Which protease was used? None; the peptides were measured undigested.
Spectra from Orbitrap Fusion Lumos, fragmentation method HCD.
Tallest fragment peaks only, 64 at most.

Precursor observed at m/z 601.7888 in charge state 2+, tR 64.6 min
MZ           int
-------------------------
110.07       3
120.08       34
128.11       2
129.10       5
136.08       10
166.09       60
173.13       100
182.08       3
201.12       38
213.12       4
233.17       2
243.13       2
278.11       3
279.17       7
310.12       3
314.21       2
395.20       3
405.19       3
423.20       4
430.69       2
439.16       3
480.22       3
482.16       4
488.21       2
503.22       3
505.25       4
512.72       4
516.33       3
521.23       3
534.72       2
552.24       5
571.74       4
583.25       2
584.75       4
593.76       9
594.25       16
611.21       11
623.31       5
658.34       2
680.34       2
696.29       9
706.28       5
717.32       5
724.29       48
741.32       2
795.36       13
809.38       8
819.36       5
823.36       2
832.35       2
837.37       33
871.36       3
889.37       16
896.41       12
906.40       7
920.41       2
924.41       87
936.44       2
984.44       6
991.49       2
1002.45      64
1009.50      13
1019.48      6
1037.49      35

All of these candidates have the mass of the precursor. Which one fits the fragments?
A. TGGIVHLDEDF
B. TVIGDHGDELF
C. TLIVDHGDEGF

B, sequence TVIGDHGDELF. Series b and y, matched ions: 2 for A, 13 for B and 2 for C.

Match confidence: almost certain
Annotation:
  166.09 y1
  279.17 y2
  717.32 y6
  832.35 y7
  889.37 y8
  1002.45 y9
  201.12 b2
  314.21 b3
  623.31 b6
  680.34 b7
  795.36 b8
  924.41 b9
  1037.49 b10
  871.36 y8-18
  984.44 y9-18
  906.40 b9-18
  1019.48 b10-18
  173.13 a2
  896.41 a9
  1009.50 a10
  243.13 int EL
  310.12 int GDH
  423.20 int IGDH
  439.16 int HGDE
  110.07 imm. H
  120.08 imm. F